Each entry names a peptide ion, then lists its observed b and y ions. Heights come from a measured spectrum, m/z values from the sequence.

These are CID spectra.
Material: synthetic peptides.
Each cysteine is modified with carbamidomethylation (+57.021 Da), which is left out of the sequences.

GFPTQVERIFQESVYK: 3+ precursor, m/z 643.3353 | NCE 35
205.097 26 b(2)
205.126 26 y(3)++
248.642 1 y(4)++
302.150 3 b(3)
310.176 9 y(2)
313.163 1 y(5)++
377.193 5 y(6)++
403.198 3 b(4)
409.245 5 y(3)
450.727 13 y(7)++
458.238 12 b(8)++
496.277 18 y(4)
507.269 3 y(8)++
514.780 39 b(9)++
531.256 7 b(5)
585.319 16 y(9)++
625.319 100 y(5)
630.325 18 b(6)
649.841 6 y(10)++
652.343 3 b(11)++
699.375 36 y(11)++
753.378 38 y(6)
759.367 4 b(7)
760.381 13 b(13)++
763.404 18 y(12)++
809.915 8 b(14)++
900.446 26 y(7)
915.468 3 b(8)
935.989 1 y(15)++
1013.530 4 y(8)
1028.552 8 b(9)
1175.621 1 b(10)
1303.679 1 b(11)

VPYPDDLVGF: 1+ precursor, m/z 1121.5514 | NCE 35
322.176 1 y(3)
360.192 3 b(3)
435.260 1 y(4)
457.245 1 b(4)
550.287 1 y(5)
572.271 19 b(5)
665.314 1 y(6)
687.298 40 b(6)
762.367 91 y(7)
800.383 63 b(7)
899.451 100 b(8)
925.430 42 y(8)
956.472 33 b(9)
1022.483 27 y(9)

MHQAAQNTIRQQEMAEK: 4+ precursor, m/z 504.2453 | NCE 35
147.113 1 y(1)
174.100 1 y(3)++
199.086 2 b(3)++
234.605 3 b(4)++
239.620 1 y(4)++
269.107 12 b(2)
270.123 16 b(5)++
276.155 2 y(2)
304.141 1 y(5)++
334.153 35 b(6)++
347.193 5 y(3)
368.171 3 y(6)++
378.197 3 y(9)+++
384.529 3 b(10)+++
391.174 10 b(7)++
397.165 5 b(3)
411.880 6 y(10)+++
427.216 6 b(11)+++
441.698 48 b(8)++
449.894 12 y(11)+++
468.202 17 b(4)
478.233 12 y(4)
492.581 39 y(12)+++
498.240 7 b(9)++
510.251 14 y(8)++
512.916 4 b(13)+++
516.260 3 y(13)+++
539.240 27 b(5)
556.596 6 b(14)+++
566.793 53 y(9)++
580.275 4 b(15)+++
582.625 2 y(15)+++
607.276 5 y(5)
617.316 35 y(10)++
623.289 5 b(16)+++
628.311 6 y(16)+++
640.320 4 b(11)++
667.298 17 b(6)
674.338 100 y(11)++
704.349 2 b(12)++
735.334 1 y(6)
738.367 18 y(12)++
768.870 1 b(13)++
781.341 5 b(7)
809.404 1 y(14)++
834.391 1 b(14)++
863.393 1 y(7)
869.909 1 b(15)++
873.434 1 y(15)++
882.389 1 b(8)
1019.494 1 y(8)
1151.574 1 b(10)

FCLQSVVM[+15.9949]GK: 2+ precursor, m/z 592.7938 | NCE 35
204.134 5 y(2)
275.157 1 y(5)++
308.106 50 b(2)
351.170 18 y(3)
382.702 1 y(7)++
421.190 20 b(3)
439.244 2 y(8)++
450.238 32 y(4)
519.260 14 y(9)++
549.249 30 b(4)
549.307 30 y(5)
636.281 59 b(5)
636.339 59 y(6)
735.349 8 b(6)
764.397 47 y(7)
834.418 6 b(7)
877.481 100 y(8)
981.453 7 b(8)
1037.512 2 y(9)
1038.475 2 b(9)

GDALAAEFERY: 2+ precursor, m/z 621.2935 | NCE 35
182.081 3 y(1)
244.093 10 b(3)
338.182 20 y(2)
357.177 11 b(4)
372.172 1 y(5)++
407.690 1 y(6)++
428.214 29 b(5)
443.209 1 y(7)++
467.225 19 y(3)
499.251 25 b(6)
530.757 100 b(10)++
535.269 6 y(9)++
592.783 2 y(10)++
614.293 27 y(4)
628.294 7 b(7)
743.336 46 y(5)
775.362 13 b(8)
814.373 74 y(6)
885.410 56 y(7)
904.405 17 b(9)
998.494 5 y(8)
1060.506 28 b(10)
1069.531 1 y(9)

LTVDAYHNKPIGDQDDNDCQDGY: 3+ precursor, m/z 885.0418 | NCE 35
314.207 1 b(3)
354.130 16 y(3)
429.234 7 b(4)
482.188 22 y(4)
500.271 3 b(5)
521.769 28 b(9)++
570.296 4 b(10)++
626.838 100 b(11)++
642.219 31 y(5)
655.349 11 b(12)++
663.335 3 b(6)
712.862 56 b(13)++
757.246 17 y(6)
776.891 49 b(14)++
800.394 80 b(7)
834.405 76 b(15)++
870.344 39 y(15)++
871.289 22 y(7)
914.437 8 b(8)
927.366 4 y(16)++
986.316 22 y(8)
995.895 15 y(17)++
1042.532 14 b(9)
1101.343 33 y(9)
1112.945 38 y(19)++
1139.584 2 b(10)
1229.401 13 y(10)
1252.668 6 b(11)
1309.690 1 b(12)
1344.428 5 y(11)
1401.450 28 y(12)
1424.717 5 b(13)
1514.534 1 y(13)
1611.586 13 y(14)
1667.802 1 b(15)
1739.681 1 y(15)
1782.829 1 b(16)
1853.724 1 y(16)

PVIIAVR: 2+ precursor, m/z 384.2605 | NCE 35
175.119 2 y(1)
197.128 41 b(2)
229.658 1 y(4)++
274.187 3 y(2)
286.200 1 y(5)++
310.213 17 b(3)
335.734 1 y(6)++
345.224 13 y(3)
423.297 4 b(4)
458.309 29 y(4)
494.334 2 b(5)
571.393 100 y(5)
593.402 1 b(6)
670.461 6 y(6)

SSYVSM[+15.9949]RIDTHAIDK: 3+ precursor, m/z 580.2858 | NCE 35
175.071 2 b(2)
188.116 1 y(3)++
262.140 3 y(2)
292.164 1 y(5)++
338.135 6 b(3)
342.687 7 y(6)++
375.224 4 y(3)
400.201 4 y(7)++
414.189 4 b(7)++
437.203 6 b(4)
446.261 7 y(4)
456.743 6 y(8)++
470.731 5 b(8)++
524.235 7 b(5)
528.245 5 b(9)++
534.793 12 y(9)++
583.320 1 y(5)
608.311 6 y(10)++
647.298 3 b(11)++
651.827 68 y(11)++
671.271 9 b(6)
682.817 6 b(12)++
684.367 8 y(6)
701.361 70 y(12)++
782.893 100 y(13)++
796.872 22 b(14)++
799.394 10 y(7)
826.409 8 y(14)++
827.372 3 b(7)
912.479 7 y(8)
940.456 2 b(8)
1055.483 4 b(9)
1068.580 1 y(9)
1156.530 1 b(10)
1477.710 1 b(13)

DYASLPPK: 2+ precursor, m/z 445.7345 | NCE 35
147.113 3 y(1)
244.166 3 y(2)
271.171 1 y(5)++
279.098 42 b(2)
306.689 1 y(6)++
341.218 47 y(3)
350.135 17 b(3)
388.221 3 y(7)++
437.167 32 b(4)
454.302 8 y(4)
541.334 30 y(5)
550.251 16 b(5)
612.372 100 y(6)
647.304 3 b(6)
744.356 3 b(7)
775.435 1 y(7)